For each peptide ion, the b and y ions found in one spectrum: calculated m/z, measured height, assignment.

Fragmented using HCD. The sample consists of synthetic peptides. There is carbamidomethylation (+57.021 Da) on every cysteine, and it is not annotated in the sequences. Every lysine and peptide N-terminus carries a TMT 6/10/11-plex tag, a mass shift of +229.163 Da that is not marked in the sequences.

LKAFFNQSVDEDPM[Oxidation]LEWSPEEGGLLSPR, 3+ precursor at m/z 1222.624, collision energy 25
272.172(160) = y2; 359.204(180) = y3; 472.288(50) = y4; 585.372(30) = y5; 642.393(20) = y6; 654.397(30) = b7(2+); 697.913(80) = b8(2+); 699.415(120) = y7; 747.448(180) = b9(2+); 804.961(210) = b10(2+);
869.482(130) = b11(2+); 907.443(330) = y16(2+); 926.996(999) = b12(2+); 1049.040(120) = b14(2+); 1054.553(500) = y10; 1105.582(210) = b15(2+); 1141.585(410) = y11; 1170.103(539) = b16(2+); 1263.143(200) = b17(2+); 1306.659(230) = b18(2+);
1327.664(250) = y12; 1456.707(110) = y13; 1569.791(40) = y14; 1813.879(70) = y16; 1852.984(30) = b12

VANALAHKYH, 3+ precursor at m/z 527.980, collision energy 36
156.077(999) = y1; 319.140(270) = y2; 329.239(70) = b1; 338.703(110) = y3(2+); 400.276(899) = b2; 407.232(300) = y4(2+); 442.751(120) = y5(2+); 453.772(150) = b7(2+); 514.319(260) = b3; 534.811(10) = y7(2+);
585.356(539) = b4; 627.351(30) = y9(2+); 632.401(240) = b8(2+); 676.398(170) = y3; 698.440(240) = b5; 713.932(130) = b9(2+); 769.477(300) = b6; 813.457(80) = y4; 884.494(70) = y5; 906.536(30) = b7

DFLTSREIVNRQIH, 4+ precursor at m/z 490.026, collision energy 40
156.077(999) = y1; 269.161(50) = y2; 345.197(390) = b1; 383.720(10) = y6(2+); 440.262(10) = y7(2+); 475.269(80) = b6(2+); 492.266(350) = b2; 520.961(380) = b11(3+); 538.302(10) = y13(3+); 539.790(160) = b7(2+);
553.320(20) = y4; 563.648(180) = b12(3+); 582.833(40) = y9(2+); 596.332(80) = b8(2+); 601.342(30) = b13(3+); 605.350(100) = b3; 626.349(10) = y10(2+); 645.866(50) = b9(2+); 667.363(30) = y5; 676.873(40) = y11(2+);
702.888(60) = b10(2+); 706.397(30) = b4; 733.415(30) = y12(2+); 766.432(30) = y6; 780.938(10) = b11(2+); 806.950(20) = y13(2+)

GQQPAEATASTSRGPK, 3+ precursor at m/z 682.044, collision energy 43
237.168(20) = y2(2+); 287.192(330) = b1; 343.729(20) = y4(2+); 376.276(190) = y1; 415.250(589) = b2; 437.769(20) = y6(2+); 473.328(260) = y2; 481.285(20) = y7(2+); 516.804(30) = y8(2+); 530.350(440) = y3;
543.309(999) = b3; 567.327(20) = y9(2+); 602.846(60) = y10(2+); 640.362(20) = b4; 667.367(30) = y11(2+); 686.451(20) = y4; 702.886(30) = y12(2+); 711.399(190) = b5; 751.412(110) = y13(2+); 757.892(20) = b13(2+);
773.483(40) = y5; 786.402(10) = b14(2+); 834.929(10) = b15(2+); 840.441(220) = b6; 874.531(30) = y6; 911.478(90) = b7; 961.563(70) = y7; 1012.526(50) = b8; 1032.600(80) = y8; 1083.563(30) = b9;
1133.648(70) = y9; 1170.595(20) = b10; 1204.685(100) = y10; 1333.727(50) = y11; 1404.764(60) = y12; 1501.817(150) = y13

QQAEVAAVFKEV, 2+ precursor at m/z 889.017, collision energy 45
358.229(959) = b1; 486.287(669) = b2; 557.324(470) = b3; 604.387(270) = y3; 686.367(999) = b4; 751.455(250) = y4; 785.435(549) = b5; 850.524(70) = y5; 856.473(480) = b6; 921.561(60) = y6;
927.510(370) = b7; 992.598(80) = y7; 1026.578(90) = b8

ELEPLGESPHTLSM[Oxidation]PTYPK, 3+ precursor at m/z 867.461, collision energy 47
359.213(579) = b1; 369.223(40) = y4(2+); 376.276(290) = y1; 472.297(360) = b2; 473.328(769) = y2; 601.339(999) = b3; 636.392(90) = y3; 659.846(20) = b10(2+); 698.392(130) = b4; 737.440(20) = y4;
811.476(150) = b5; 834.492(60) = y5; 868.498(140) = b6; 997.540(120) = b7; 1084.572(80) = b8

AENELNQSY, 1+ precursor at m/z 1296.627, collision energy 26
301.207(70) = b1; 430.250(210) = b2; 511.215(20) = y4; 544.293(140) = b3; 673.335(589) = b4; 753.341(10) = y6; 786.419(809) = b5; 867.384(10) = y7; 900.462(709) = b6; 996.427(30) = y8;
1028.521(999) = b7; 1115.553(679) = b8